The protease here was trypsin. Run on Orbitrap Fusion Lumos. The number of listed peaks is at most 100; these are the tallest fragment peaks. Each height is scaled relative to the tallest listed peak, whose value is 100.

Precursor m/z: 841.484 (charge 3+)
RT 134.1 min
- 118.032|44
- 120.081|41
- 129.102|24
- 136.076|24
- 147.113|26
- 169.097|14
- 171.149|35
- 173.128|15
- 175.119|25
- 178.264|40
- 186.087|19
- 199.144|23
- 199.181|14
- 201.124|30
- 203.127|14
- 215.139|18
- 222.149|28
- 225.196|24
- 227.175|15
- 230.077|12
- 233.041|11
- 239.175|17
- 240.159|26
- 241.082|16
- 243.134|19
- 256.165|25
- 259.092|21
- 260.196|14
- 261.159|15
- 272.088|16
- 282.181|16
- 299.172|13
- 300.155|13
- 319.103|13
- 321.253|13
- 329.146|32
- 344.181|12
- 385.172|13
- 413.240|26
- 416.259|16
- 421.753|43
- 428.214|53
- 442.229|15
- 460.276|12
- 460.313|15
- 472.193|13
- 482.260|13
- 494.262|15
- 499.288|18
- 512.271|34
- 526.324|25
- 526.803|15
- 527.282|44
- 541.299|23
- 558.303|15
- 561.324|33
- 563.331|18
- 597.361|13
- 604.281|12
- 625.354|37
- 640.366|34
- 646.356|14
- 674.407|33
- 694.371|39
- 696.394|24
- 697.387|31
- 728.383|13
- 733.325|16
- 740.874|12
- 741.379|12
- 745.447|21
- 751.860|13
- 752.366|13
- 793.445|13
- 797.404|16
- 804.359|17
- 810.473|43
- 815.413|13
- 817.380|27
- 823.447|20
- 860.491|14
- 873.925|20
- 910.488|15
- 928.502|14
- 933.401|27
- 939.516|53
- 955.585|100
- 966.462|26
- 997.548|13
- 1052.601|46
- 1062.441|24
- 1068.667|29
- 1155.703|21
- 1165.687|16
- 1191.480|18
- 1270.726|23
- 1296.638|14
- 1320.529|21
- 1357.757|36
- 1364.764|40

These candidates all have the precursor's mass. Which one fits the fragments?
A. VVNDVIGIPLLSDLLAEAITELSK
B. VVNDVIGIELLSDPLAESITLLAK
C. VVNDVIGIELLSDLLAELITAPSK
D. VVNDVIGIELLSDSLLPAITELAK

The answer is D, VVNDVIGIELLSDSLLPAITELAK. Ion matches (b and y): 7 for A, 13 for B, 13 for C and 20 for D.

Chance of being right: 99%
Ion assignments: 955.585 [y9+], 428.214 [b4+], 939.516 [b9+], 1052.601 [b10+], 527.282 [b5+], 421.753 [y8++], 810.473 [b8+], 625.354 [internal PAITEL], 1357.757 [y13+], 171.149 [a2+], 512.271 [internal PAITE], 640.366 [b6+], 561.324 [y5+], 674.407 [y6+], 329.146 [internal VND], 697.387 [b7+], 201.124 [y2-NH3+], 1068.667 [y10+], 147.113 [y1+], 413.240 [y8-NH3++], 526.324 [y10-NH3++], 129.102 [y1-H2O+], 1270.726 [y12+], 199.144 [b2+], 745.447 [y7+], 1155.703 [y11+], 499.288 [a5+], 282.181 [internal LPA], 1165.687 [b11+], 442.229 [internal NDVI], 793.445 [b8-NH3+], 300.155 [internal GIE], 344.181 [internal ITE], 460.276 [y4+]